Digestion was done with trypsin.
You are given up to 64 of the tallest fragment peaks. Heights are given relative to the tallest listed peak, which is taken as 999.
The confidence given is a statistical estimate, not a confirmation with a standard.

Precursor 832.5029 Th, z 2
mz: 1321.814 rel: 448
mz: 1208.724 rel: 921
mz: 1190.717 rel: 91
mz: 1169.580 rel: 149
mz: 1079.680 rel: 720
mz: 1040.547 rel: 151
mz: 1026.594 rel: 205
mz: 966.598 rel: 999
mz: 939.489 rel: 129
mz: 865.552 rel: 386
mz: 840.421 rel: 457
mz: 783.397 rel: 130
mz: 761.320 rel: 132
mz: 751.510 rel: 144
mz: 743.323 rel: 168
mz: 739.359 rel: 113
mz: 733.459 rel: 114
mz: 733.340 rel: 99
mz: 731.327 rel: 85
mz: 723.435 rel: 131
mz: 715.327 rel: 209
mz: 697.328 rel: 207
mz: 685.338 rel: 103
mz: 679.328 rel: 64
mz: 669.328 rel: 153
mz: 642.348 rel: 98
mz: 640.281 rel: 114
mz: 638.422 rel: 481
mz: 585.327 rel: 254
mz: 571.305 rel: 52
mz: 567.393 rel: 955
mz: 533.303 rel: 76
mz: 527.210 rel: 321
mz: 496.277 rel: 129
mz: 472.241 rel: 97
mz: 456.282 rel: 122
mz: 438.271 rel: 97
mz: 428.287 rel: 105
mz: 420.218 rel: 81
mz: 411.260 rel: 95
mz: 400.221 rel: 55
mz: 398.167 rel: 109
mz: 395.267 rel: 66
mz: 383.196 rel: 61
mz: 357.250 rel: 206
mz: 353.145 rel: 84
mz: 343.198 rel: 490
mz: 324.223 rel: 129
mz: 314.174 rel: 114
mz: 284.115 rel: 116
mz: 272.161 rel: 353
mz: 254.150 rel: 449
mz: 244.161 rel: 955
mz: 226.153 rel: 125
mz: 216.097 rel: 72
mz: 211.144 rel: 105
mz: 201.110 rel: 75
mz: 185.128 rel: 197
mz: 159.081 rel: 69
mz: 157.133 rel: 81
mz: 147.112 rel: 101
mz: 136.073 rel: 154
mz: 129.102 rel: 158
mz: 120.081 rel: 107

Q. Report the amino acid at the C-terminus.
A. It is lysine (K).

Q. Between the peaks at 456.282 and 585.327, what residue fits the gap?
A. Measured gap 129.045 versus residue mass 129.043: a match to glutamate (E).

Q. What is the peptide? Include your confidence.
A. ASLALEITNLAPLLPK (confidence 99%)

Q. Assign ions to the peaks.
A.
mz,ion
129.102,y1-H2O
147.112,y1
157.133,internal LA-CO
185.128,internal LA
211.144,internal PL
216.097,internal TN
226.153,y2-H2O
244.161,y2
254.150,b3-H2O
272.161,b3
314.174,internal ALE
343.198,b4
357.250,y3
395.267,internal LAPL
400.221,internal TNLA
428.287,a5
438.271,b5-H2O
456.282,b5
567.393,y5
585.327,b6
638.422,y6
751.510,y7
865.552,y8
966.598,y9
1026.594,b10
1079.680,y10
1190.717,y11-H2O
1208.724,y11
1321.814,y12

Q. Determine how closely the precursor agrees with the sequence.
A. Using the theoretical m/z of 832.5033, one obtains an error of -0.5 ppm.

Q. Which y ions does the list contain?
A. y1, y2, y3, y5, y6, y7, y8, y9, y10, y11 and y12.

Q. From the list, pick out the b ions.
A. b3, b4, b5, b6 and b10.